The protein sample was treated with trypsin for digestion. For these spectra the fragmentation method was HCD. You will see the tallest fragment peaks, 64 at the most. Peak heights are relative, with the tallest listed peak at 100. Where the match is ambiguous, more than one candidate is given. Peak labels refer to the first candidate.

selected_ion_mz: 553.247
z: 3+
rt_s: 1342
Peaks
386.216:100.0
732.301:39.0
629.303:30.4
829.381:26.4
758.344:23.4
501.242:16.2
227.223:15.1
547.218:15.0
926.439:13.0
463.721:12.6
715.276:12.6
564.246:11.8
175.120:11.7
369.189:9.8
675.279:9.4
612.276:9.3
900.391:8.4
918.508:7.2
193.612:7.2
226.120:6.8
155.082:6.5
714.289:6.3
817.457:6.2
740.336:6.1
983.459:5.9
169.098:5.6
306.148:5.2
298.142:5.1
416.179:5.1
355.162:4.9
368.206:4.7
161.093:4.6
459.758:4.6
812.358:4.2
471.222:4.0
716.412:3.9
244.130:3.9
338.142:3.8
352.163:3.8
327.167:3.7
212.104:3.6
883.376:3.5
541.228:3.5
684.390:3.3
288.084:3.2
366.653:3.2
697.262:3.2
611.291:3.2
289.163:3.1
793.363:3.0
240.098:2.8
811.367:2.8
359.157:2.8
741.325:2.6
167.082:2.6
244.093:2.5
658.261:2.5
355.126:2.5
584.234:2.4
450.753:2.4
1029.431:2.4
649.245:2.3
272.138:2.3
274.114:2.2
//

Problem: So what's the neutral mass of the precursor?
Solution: 1656.719 Da, found by subtracting 1.00728 from the m/z and multiplying the difference by 3.

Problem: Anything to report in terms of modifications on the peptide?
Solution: No reportable modification.

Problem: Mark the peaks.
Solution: internal-GP at 155.082 | internal-PA at 169.098 | y1 at 175.120 | y3++ at 193.612 | internal-PN at 212.104 | b2-H2O at 226.120 | internal-QD at 244.093 | b2 at 244.130 | y2-NH3 at 272.138 | b5++ at 274.114 | internal-DDG at 288.084 | y2 at 289.163 | internal-PAE at 298.142 | y5-H2O++ at 306.148 | b6++ at 338.142 | internal-GPAE at 355.162 | b3 at 359.157 | b7++ at 366.653 | y3-H2O at 368.206 | y3-NH3 at 369.189 | y3 at 386.216 | b4 at 416.179 | y8++ at 463.721 | y4 at 501.242 | internal-PAEQD at 541.228 | b5 at 547.218 | y5-H2O at 611.291 | y5-NH3 at 612.276 | y5 at 629.303 | b6 at 675.279 | b7-H2O at 714.289 | b7-NH3 at 715.276 | b7 at 732.301 | y6-H2O at 740.336 | y6-NH3 at 741.325 | y6 at 758.344 | y7-H2O at 811.367 | y7-NH3 at 812.358 | y7 at 829.381 | b9 at 900.391 | y8 at 926.439 | y9 at 983.459 | b10 at 1029.431

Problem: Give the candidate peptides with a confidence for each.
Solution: KDDGMQGPAEQDPNR, probability 99%